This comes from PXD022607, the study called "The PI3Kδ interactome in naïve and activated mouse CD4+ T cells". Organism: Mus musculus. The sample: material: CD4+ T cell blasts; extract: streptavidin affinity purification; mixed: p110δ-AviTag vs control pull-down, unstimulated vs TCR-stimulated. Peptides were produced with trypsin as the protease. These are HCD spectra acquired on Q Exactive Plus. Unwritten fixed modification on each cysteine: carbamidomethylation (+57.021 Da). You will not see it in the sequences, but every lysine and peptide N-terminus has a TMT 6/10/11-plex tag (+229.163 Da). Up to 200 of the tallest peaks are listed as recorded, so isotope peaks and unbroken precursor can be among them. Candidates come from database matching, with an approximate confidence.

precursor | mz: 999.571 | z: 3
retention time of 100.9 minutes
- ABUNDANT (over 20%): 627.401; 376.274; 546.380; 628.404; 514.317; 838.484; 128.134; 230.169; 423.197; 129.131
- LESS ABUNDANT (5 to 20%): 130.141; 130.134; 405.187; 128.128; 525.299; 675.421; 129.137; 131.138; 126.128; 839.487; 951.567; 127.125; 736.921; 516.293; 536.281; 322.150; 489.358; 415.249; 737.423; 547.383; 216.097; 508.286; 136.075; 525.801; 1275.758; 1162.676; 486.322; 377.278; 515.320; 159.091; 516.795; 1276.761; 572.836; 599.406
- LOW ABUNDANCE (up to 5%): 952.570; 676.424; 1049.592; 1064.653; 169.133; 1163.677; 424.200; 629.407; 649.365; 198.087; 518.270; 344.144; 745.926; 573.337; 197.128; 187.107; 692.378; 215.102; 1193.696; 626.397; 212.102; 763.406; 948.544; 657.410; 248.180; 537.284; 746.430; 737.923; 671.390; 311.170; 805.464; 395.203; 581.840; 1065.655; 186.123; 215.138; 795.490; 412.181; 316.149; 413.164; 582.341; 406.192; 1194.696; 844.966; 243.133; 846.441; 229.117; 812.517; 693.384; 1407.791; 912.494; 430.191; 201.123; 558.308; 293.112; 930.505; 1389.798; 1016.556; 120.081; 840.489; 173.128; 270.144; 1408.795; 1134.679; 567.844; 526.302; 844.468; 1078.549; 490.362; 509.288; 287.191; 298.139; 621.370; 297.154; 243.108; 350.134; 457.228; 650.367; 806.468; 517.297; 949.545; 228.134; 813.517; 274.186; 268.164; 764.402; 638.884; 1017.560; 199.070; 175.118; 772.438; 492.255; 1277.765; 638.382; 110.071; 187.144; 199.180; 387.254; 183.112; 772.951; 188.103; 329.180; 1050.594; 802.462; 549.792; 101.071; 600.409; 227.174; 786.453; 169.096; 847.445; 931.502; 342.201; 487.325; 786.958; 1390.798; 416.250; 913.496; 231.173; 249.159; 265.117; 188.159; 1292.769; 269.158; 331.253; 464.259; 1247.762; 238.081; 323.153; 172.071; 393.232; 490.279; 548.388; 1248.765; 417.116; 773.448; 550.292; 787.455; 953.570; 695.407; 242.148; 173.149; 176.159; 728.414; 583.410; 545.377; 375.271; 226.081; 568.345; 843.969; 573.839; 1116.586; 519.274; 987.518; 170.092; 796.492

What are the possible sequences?
GQVLPAH(ox)TLLNTVDVELIYEGIK
How sure: 0.90
Could also be: none

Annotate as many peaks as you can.
101.071 imm Q | 110.071 imm H | 126.128 reporter ion | 127.125 reporter ion | 128.128 reporter ion | 128.134 reporter ion | 129.131 reporter ion | 129.137 reporter ion | 130.134 reporter ion | 130.141 reporter ion | 131.138 reporter ion | 136.075 imm Y | 169.096 internal-PA | 173.128 internal-TV-28 | 183.112 internal-TV-18 | 187.107 internal-VD-28 | 187.144 internal-TL-28 | 188.103 internal-NT-28 | 197.128 internal-TL-18 | 198.087 internal-NT-18 | 199.180 internal-LL-28 | 201.123 internal-TV | 215.102 internal-VD | 215.138 internal-TL | 216.097 internal-NT | 227.174 internal-LL | 228.134 internal-QV | 229.117 internal-VE | 230.169 intact tag | 231.173 intact tag iso1 | 243.133 internal-EL | 265.117 internal-YE-28 | 287.191 b1 | 293.112 internal-YE | 298.139 internal-TVD-18 | 311.170 internal-LNT-18 | 316.149 internal-TVD | 322.150 internal-PAH(ox) | 323.153 internal-PAH(ox) iso1 | 329.180 internal-LNT | 342.201 internal-VEL | 344.144 internal-DVE | 350.134 internal-YEG | 376.274 y1 | 377.278 y1 iso1 | 387.254 a2 | 415.249 b2 | 416.250 b2 iso1 | 423.197 internal-PAH(ox)T | 424.200 internal-PAH(ox)T iso1 | 430.191 internal-NTVD | 457.228 internal-DVEL | 486.322 a3 | 487.325 a3 iso1 | 489.358 y2 | 490.362 y2 iso1 | 514.317 b3 | 515.320 b3 iso1 | 516.293 b8-18^2+ | 516.795 b8-18^2+ iso1 | 517.297 b8-18^2+ iso2 | 525.299 b8^2+ | 525.801 b8^2+ iso1 | 526.302 b8^2+ iso2 | 536.281 internal-PAH(ox)TL | 537.284 internal-PAH(ox)TL iso1 | 546.380 y3 | 547.383 y3 iso1 | 548.388 y3 iso2 | 572.836 b9-18^2+ | 573.337 b9-18^2+ iso1 | 573.839 b9-18^2+ iso2 | 581.840 b9^2+ | 582.341 b9^2+ iso1 | 599.406 a4 | 600.409 a4 iso1 | 627.401 b4 | 628.404 b4 iso1 | 629.407 b4 iso2 | 638.382 b10^2+ | 638.884 b10^2+ iso1 | 649.365 internal-PAH(ox)TLL | 650.367 internal-PAH(ox)TLL iso1 | 657.410 y4-18 | 675.421 y4 | 676.424 y4 iso1 | 695.407 b11^2+ | 736.921 b12-18^2+ | 737.423 b12-18^2+ iso1 | 737.923 b12-18^2+ iso2 | 745.926 b12^2+ | 746.430 b12^2+ iso1 | 786.453 b13-18^2+ | 786.958 b13-18^2+ iso1 | 787.455 b13-18^2+ iso2 | 795.490 b6 | 796.492 b6 iso1 | 838.484 y5 | 839.487 y5 iso1 | 840.489 y5 iso2 | 843.969 b14-18^2+ | 844.468 b14-17^2+ | 844.966 b14-17^2+ iso1 | 948.544 b7 | 949.545 b7 iso1 | 951.567 y6 | 952.570 y6 iso1 | 953.570 y6 iso2 | 1049.592 b8 | 1050.594 b8 iso1 | 1064.653 y7 | 1065.655 y7 iso1 | 1134.679 a9 | 1162.676 b9 | 1163.677 b9 iso1 | 1193.696 y8 | 1194.696 y8 iso1 | 1247.762 a10 | 1248.765 a10 iso1 | 1275.758 b10 | 1276.761 b10 iso1 | 1277.765 b10 iso2 | 1292.769 y9 | 1389.798 b11 | 1390.798 b11 iso1 | 1407.791 y10 | 1408.795 y10 iso1

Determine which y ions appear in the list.
y1, y2, y3, y4, y5, y6, y7, y8, y9 and y10.

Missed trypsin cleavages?
No.